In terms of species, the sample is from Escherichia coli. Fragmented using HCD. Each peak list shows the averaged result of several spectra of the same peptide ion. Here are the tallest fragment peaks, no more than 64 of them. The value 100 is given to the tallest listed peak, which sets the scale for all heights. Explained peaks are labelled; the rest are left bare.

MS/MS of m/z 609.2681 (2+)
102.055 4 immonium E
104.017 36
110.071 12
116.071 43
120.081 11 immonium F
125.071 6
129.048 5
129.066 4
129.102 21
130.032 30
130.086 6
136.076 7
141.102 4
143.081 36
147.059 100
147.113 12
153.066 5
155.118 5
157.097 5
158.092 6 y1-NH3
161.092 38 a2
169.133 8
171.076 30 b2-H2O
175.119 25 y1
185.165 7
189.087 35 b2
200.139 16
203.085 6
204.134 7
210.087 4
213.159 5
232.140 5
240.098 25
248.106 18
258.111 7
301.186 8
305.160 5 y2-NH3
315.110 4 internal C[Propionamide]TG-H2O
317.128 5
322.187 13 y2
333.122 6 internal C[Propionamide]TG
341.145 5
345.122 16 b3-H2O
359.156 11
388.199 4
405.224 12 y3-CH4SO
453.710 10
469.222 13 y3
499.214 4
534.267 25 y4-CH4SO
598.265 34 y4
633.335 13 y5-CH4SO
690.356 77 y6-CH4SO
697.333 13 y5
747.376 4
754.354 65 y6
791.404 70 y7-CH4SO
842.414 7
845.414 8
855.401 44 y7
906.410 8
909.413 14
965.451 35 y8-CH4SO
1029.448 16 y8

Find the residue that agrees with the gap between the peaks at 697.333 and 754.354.
Peak-to-peak difference 57.021; matches glycine (G), residue mass 57.021.

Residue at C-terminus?
Arginine (R)

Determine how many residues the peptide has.
10 amino acid residues.

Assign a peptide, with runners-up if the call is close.
STC[Propionamide]TGVEM[Oxidation]FR
P(correct): 0.99

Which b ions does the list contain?
b2.